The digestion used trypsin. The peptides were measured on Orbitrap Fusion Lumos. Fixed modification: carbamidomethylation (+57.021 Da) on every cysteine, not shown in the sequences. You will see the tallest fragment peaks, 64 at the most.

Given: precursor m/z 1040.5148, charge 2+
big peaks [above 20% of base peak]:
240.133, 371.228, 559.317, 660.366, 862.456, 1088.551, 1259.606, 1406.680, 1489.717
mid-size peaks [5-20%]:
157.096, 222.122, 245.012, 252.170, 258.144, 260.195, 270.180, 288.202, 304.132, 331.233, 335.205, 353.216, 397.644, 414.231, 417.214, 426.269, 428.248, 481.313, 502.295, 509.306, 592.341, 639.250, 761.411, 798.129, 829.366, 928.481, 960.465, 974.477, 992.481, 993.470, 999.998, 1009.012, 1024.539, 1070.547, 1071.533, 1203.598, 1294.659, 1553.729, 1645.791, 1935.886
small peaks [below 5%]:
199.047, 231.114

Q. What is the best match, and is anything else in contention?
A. EKIGVM[+15.9949]FGNPETTTGGNALK
Certainty: 0.99

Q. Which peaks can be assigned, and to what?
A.
m/z 1088.551: y11
m/z 240.133: b2-H2O
m/z 371.228: b3
m/z 862.456: y9
m/z 559.317: y6
m/z 1489.717: y15-CH4SO
m/z 1406.680: y14
m/z 660.366: y7
m/z 1259.606: y13
m/z 761.411: y8
m/z 258.144: b2
m/z 304.132: internal-GVM[+15.9949]
m/z 260.195: y2
m/z 417.214: internal-IGVM[+15.9949]
m/z 353.216: b3-H2O
m/z 270.180: internal-IGV
m/z 1071.533: b10-H2O
m/z 509.306: b5-H2O
m/z 992.481: b9
m/z 928.481: b9-CH4SO
m/z 974.477: b9-H2O
m/z 1070.547: y11-H2O
m/z 1553.729: y15
m/z 331.233: y3
m/z 428.248: b4
m/z 502.295: y5
m/z 157.096: internal-GV

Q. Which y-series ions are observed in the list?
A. y2, y3, y5, y6, y7, y8, y9, y11, y13, y14 and y15.

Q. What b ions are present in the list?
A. b2, b3, b4 and b9.

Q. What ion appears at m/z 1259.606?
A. m/z 1259.606 is due to y13, that is, the last 13 residues (GNPETTTGGNALK), charge 1+.

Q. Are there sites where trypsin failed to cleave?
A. Uncut after K2; total 1.